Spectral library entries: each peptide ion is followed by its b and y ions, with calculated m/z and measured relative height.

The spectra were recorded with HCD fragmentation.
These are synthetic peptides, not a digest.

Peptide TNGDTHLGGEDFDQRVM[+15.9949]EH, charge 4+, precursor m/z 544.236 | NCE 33
156.077 | 1.000 y1
216.098 | 0.190 b2
273.119 | 0.010 b3
285.119 | 0.100 y2
313.630 | 0.020 b6(2+)
359.831 | 0.010 y8(3+)
388.146 | 0.020 b4
408.195 | 0.580 y6(2+)
432.155 | 0.060 y3
465.709 | 0.050 y7(2+)
479.202 | 0.020 y12(3+)
531.223 | 0.040 y4
539.243 | 0.200 y8(2+)
562.583 | 0.130 y14(3+)
596.265 | 0.130 y15(3+)
596.756 | 0.120 y9(2+)
626.253 | 0.050 b6
634.608 | 0.050 y16(3+)
653.615 | 0.210 y17(3+)
680.276 | 0.090 b13(2+)
689.788 | 0.080 y11(2+)
691.629 | 0.090 y18(3+)
718.299 | 0.470 y12(2+)
774.841 | 0.230 y13(2+)
815.383 | 0.050 y6
843.370 | 0.040 y14(2+)
930.410 | 0.040 y7
1192.505 | 0.010 y9

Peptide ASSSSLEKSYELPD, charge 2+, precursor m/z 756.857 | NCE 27
231.098 | 1.000 y2
344.182 | 0.070 y3
585.270 | 0.030 b11(2+)
662.299 | 0.020 b7
690.338 | 0.010 b13(2+)
790.394 | 0.020 b8
851.415 | 0.010 y7
877.426 | 0.020 b9
980.457 | 0.020 y8
1040.490 | 0.010 b10
1169.532 | 0.100 b11
1282.616 | 0.240 b12

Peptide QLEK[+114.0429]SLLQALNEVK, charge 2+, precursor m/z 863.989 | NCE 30
147.113 | 0.240 y1
242.150 | 0.200 b2
246.181 | 0.340 y2
371.193 | 0.200 b3
375.224 | 0.140 y3
489.267 | 0.510 y4
602.351 | 0.330 y5
613.330 | 0.050 b4
673.388 | 0.710 y6
678.896 | 0.190 y11(2+)
741.402 | 0.030 b12(2+)
743.417 | 0.150 y12(2+)
799.959 | 0.060 y13(2+)
801.446 | 0.690 y7
813.446 | 0.070 b6
914.531 | 0.790 y8
926.531 | 0.080 b7
1027.615 | 0.370 y9
1054.589 | 0.060 b8
1114.647 | 1.000 y10
1356.785 | 0.160 y11
1485.827 | 0.150 y12

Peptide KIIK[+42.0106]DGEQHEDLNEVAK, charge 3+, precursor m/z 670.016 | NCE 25
147.113 | 0.100 y1
218.150 | 0.120 y2
242.186 | 0.040 b2
317.218 | 0.050 y3
527.762 | 0.150 y9(2+)
546.296 | 0.100 b9(2+)
591.791 | 0.140 y10(2+)
610.817 | 0.210 b10(2+)
640.403 | 0.150 b5
668.331 | 0.150 b11(2+)
673.388 | 0.040 y6
684.823 | 0.360 y12(2+)
724.873 | 0.050 b12(2+)
742.337 | 0.110 y13(2+)
781.894 | 0.040 b13(2+)
788.415 | 0.200 y7
826.467 | 0.180 b7
827.389 | 0.300 y14(2+)
846.415 | 0.420 b14(2+)
883.931 | 1.000 y15(2+)
895.950 | 0.300 b15(2+)
917.457 | 0.220 y8
931.468 | 0.240 b16(2+)
940.473 | 0.780 y16(2+)
954.525 | 0.150 b8

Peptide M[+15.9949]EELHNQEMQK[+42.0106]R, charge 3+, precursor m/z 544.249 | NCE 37
175.119 | 0.550 y1
277.085 | 0.100 b2
345.224 | 0.410 y2
385.661 | 0.090 b6(2+)
473.283 | 0.850 y3
556.767 | 0.340 y8(2+)
604.324 | 1.000 y4
613.309 | 0.120 y9(2+)
733.366 | 0.660 y5
861.425 | 0.300 y6
975.468 | 0.470 y7

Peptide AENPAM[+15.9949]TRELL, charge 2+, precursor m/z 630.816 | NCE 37
132.102 | 0.130 y1
201.087 | 1.000 b2
245.186 | 0.074 y2
315.130 | 0.204 b3
412.183 | 0.037 b4
473.755 | 0.426 y8(2+)
530.330 | 0.185 y4
631.377 | 0.463 y5
778.413 | 0.537 y6
849.450 | 0.519 y7
946.503 | 0.852 y8
1016.447 | 0.019 b9
1060.546 | 0.167 y9

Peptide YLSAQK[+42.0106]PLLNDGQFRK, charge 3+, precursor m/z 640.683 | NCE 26
277.155 | 0.150 b2
318.185 | 0.020 y5(2+)
364.187 | 0.030 b3
489.262 | 0.010 y8(2+)
594.330 | 0.190 y10(2+)
635.362 | 0.060 y5
679.383 | 0.160 y11(2+)
733.388 | 0.020 b6
743.412 | 0.100 y12(2+)
750.389 | 0.020 y6
778.931 | 0.140 y13(2+)
822.447 | 1.000 y14(2+)
864.432 | 0.060 y7
878.989 | 0.080 y15(2+)
977.516 | 0.030 y8
1170.652 | 0.010 b10
1187.653 | 0.180 y10
1357.759 | 0.010 y11

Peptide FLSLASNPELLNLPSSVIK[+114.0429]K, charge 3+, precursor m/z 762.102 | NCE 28
147.113 | 0.050 y1
261.160 | 0.210 b2
348.192 | 0.110 b3
389.251 | 0.080 y2
436.764 | 0.280 y7(2+)
461.276 | 0.020 b4
493.306 | 0.040 y8(2+)
502.335 | 0.060 y3
532.313 | 0.030 b5
619.345 | 0.020 b6
688.435 | 0.050 y5
733.388 | 0.050 b7
775.467 | 0.070 y6
776.459 | 0.200 y13(2+)
833.480 | 0.050 y14(2+)
872.520 | 1.000 y7
876.996 | 0.090 y15(2+)
912.515 | 0.140 y16(2+)
959.483 | 0.070 b9
969.057 | 0.050 y17(2+)
985.604 | 0.090 y8
1012.573 | 0.280 y18(2+)
1069.596 | 0.030 b19(2+)
1072.567 | 0.090 b10
1099.647 | 0.190 y9
1185.651 | 0.030 b11
1212.731 | 0.070 y10
1299.694 | 0.070 b12
1325.815 | 0.020 y11
1412.778 | 0.030 b13
1551.911 | 0.030 y13

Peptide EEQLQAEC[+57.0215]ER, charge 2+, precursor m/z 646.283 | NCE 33
175.119 | 0.120 y1
259.092 | 0.080 b2
304.162 | 0.060 y2
387.151 | 0.260 b3
396.669 | 0.010 y6(2+)
453.211 | 0.020 y7(2+)
464.192 | 0.270 y3
500.235 | 0.070 b4
517.240 | 0.020 y8(2+)
593.235 | 0.370 y4
664.272 | 1.000 y5
792.331 | 0.850 y6
905.415 | 0.500 y7
1033.473 | 0.150 y8

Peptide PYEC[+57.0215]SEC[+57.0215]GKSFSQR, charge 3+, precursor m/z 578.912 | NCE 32
175.119 | 0.100 y1
261.123 | 0.210 b2
303.178 | 0.040 y2
376.706 | 0.020 y6(2+)
390.166 | 0.110 b3
390.210 | 0.110 y3
405.217 | 0.030 y7(2+)
485.232 | 0.180 y8(2+)
537.278 | 0.170 y4
549.753 | 0.050 y9(2+)
550.197 | 0.050 b4
593.269 | 0.200 y10(2+)
624.310 | 0.650 y5
637.229 | 0.030 b5
673.285 | 0.660 y11(2+)
737.806 | 0.910 y12(2+)
752.405 | 0.080 y6
766.271 | 0.040 b6
809.426 | 0.270 y7
819.338 | 1.000 y13(2+)
969.457 | 0.260 y8
983.323 | 0.030 b8
1098.500 | 0.110 y9
1185.532 | 0.150 y10
1345.562 | 0.060 y11

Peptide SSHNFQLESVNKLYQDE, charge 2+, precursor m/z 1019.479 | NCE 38
148.060 | 0.200 y1
263.087 | 0.080 y2
312.130 | 0.740 b3
391.146 | 0.130 y3
426.173 | 1.000 b4
554.209 | 0.080 y4
573.242 | 0.670 b5
701.300 | 0.510 b6
795.388 | 0.120 y6
814.384 | 0.250 b7
909.431 | 0.090 y7
943.427 | 0.220 b8
1030.459 | 0.090 b9
1243.570 | 0.080 b11

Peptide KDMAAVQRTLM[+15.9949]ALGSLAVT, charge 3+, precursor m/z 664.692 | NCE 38
120.066 | 0.540 y1
219.134 | 0.300 y2
244.129 | 0.180 b2
375.170 | 0.050 b3
446.207 | 0.110 b4
501.263 | 0.040 b9(2+)
517.244 | 0.120 b5
557.805 | 0.150 b10(2+)
616.312 | 0.050 b6
631.323 | 0.410 b11(2+)
666.842 | 1.000 b12(2+)
723.384 | 0.360 b13(2+)
744.371 | 0.050 b7
751.895 | 0.350 b14(2+)
795.411 | 0.460 b15(2+)
851.953 | 0.060 b16(2+)
887.471 | 0.110 b17(2+)
1114.604 | 0.040 b10